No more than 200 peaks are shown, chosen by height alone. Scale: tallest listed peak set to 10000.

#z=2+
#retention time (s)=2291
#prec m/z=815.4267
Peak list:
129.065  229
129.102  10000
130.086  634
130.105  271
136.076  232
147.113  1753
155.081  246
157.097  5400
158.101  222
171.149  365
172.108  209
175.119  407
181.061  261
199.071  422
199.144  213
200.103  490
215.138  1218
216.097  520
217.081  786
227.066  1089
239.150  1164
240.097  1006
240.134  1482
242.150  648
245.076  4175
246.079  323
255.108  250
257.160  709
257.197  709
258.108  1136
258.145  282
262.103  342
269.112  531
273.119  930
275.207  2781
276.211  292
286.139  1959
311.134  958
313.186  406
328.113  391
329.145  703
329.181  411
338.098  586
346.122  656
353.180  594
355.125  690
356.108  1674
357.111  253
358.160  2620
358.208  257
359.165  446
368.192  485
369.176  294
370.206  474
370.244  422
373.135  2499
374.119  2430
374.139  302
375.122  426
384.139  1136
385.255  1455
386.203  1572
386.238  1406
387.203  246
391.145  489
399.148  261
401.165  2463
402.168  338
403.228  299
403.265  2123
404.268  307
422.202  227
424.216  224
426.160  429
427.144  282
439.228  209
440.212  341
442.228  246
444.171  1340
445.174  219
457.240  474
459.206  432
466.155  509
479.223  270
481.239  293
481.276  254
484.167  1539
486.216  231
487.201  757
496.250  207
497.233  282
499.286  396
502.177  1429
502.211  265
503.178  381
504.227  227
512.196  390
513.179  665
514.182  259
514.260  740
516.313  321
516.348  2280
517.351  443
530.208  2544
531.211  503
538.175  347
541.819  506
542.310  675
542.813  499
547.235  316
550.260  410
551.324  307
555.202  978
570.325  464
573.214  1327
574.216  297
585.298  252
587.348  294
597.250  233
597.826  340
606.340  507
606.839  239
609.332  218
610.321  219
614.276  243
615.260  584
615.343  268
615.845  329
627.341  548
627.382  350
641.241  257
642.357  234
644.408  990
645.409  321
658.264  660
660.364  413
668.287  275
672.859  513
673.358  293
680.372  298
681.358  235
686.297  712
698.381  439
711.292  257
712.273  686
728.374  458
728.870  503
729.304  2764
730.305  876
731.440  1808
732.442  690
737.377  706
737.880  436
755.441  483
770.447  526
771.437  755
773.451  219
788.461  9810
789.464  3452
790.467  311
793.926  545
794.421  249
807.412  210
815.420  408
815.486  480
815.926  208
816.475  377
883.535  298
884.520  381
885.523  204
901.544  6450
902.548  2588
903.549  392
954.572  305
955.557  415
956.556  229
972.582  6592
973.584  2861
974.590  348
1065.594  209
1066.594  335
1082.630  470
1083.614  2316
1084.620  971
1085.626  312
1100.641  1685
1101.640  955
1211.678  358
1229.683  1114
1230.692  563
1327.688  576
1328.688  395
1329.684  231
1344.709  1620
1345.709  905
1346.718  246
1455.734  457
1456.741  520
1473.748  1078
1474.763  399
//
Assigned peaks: 129.102 = a1+, 788.461 = y7+, 972.582 = y9+, 901.544 = y8+, 157.097 = b1+, 245.076 = internal ED, 789.464 = y7+ isotope, 973.584 = y9+ isotope, 275.207 = y2+, 729.304 = b6+, 902.548 = y8+ isotope, 530.208 = b4+, 373.135 = internal DEQ, 401.165 = b3+, 374.119 = internal EDE, 1083.614 = y10-NH3+, 516.348 = y4+, 403.265 = y3+, 286.139 = b2+, 731.440 = y6+, 147.113 = y1+, 1100.641 = y10+, 356.108 = internal EDE-H2O, 1344.709 = y12+, 386.203 = internal LGSQ, 385.255 = y3-H2O+, 502.177 = internal EDEQ, 386.238 = y3-NH3+, 444.171 = internal DEQA, 258.108 = internal EQ, 1229.683 = y11+, 227.066 = internal ED-H2O, 1473.748 = y13+, 240.097 = internal EQ-H2O, 644.408 = y5+, 1084.620 = y10-NH3+ isotope, 311.134 = internal EQA-H2O, 1101.640 = y10+ isotope, 273.119 = internal GSQ, 1345.709 = y12+ isotope, 730.305 = b6+ isotope, 217.081 = internal ED-CO, 771.437 = y7-NH3+, 257.160 = internal QK, 257.197 = y2-H2O+, 737.377 = y13++, 329.145 = internal EQA, 732.442 = y6+ isotope, 355.125 = internal DEQ-H2O, 712.273 = b6-NH3+, 542.310 = y10-NH3++, 658.264 = b5+, 242.150 = internal QL, 130.086 = y1-NH3+, 1327.688 = y12-NH3+, 1230.692 = y11+ isotope, 770.447 = y7-H2O+, 216.097 = internal SQ, 1456.741 = y13-H2O+ isotope, 672.859 = y12++, 606.340 = y11-H2O++, 541.819 = y10-H2O++, 531.211 = b4+ isotope, 728.870 = y13-NH3++, 542.813 = y10-NH3++ isotope, 200.103 = internal QA, 370.206 = internal QLQ, 457.240 = internal SQLQ, 1082.630 = y10-H2O+, 728.374 = y13-H2O++, 1455.734 = y13-H2O+, 517.351 = y4+ isotope, 737.880 = y13++ isotope, 375.122 = internal EDE isotope, 370.244 = internal LQK, 955.557 = y9-NH3+, 329.181 = internal SQL, 815.420 = precursor++, 313.186 = internal QAL, 1474.763 = y13+ isotope, 1328.688 = y12-NH3+ isotope, 903.549 = y8+ 2nd isotope, 512.196 = b4-H2O+, 503.178 = internal EDEQ isotope, 884.520 = y8-NH3+, 1211.678 = y11-H2O+, 627.382 = y5-NH3+, 974.590 = y9+ 2nd isotope, 402.168 = b3+ isotope, 615.845 = y11++ isotope, 246.079 = internal ED isotope, 645.409 = y5+ isotope, 1085.626 = y10-NH3+ 2nd isotope, 790.467 = y7+ 2nd isotope, 404.268 = y3+ isotope, 954.572 = y9-H2O+, 374.139 = internal DEQ isotope, 883.535 = y8-H2O+, 673.358 = y12++ isotope, 276.211 = y2+ isotope, 258.145 = a2+, 130.105 = a1+ isotope, 615.343 = y11++, 502.211 = a4+, 641.241 = b5-NH3+, 711.292 = b6-H2O+, 357.111 = internal EDE-H2O isotope, 255.108 = internal GSQ-H2O, 1346.718 = y12+ 2nd isotope, 387.203 = internal LGSQ isotope, 442.228 = internal EQAL, 606.839 = y11-H2O++ isotope, 1329.684 = y12-NH3+ 2nd isotope, 956.556 = y9-NH3+ isotope, 158.101 = b1+ isotope, 445.174 = internal DEQA isotope, 172.108 = internal QA-CO, 815.926 = precursor++ isotope, 885.523 = y8-NH3+ isotope
Best candidate: (+43.01)-IEDEQALGSQLQKK (confidence 99%)
Formula: C68H116N20O26
Calculated mass: 1628.8370 Da
Mass error: +1.2 ppm
Cleavages seen: 13 of 13
Organism: Homo sapiens
Observed mass: 1628.839 Da
Stretches of unproven order: none

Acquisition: Sample from Homo sapiens. Conditions of this sample: clinical group: histologically normal; time: fetal; material: heart; extract: basic reversed-phase peptide fractionation; method: basic reversed-phase fractionation, LTQ Orbitrap Elite; fraction: 08. The peptides result from digestion with trypsin. These are HCD spectra.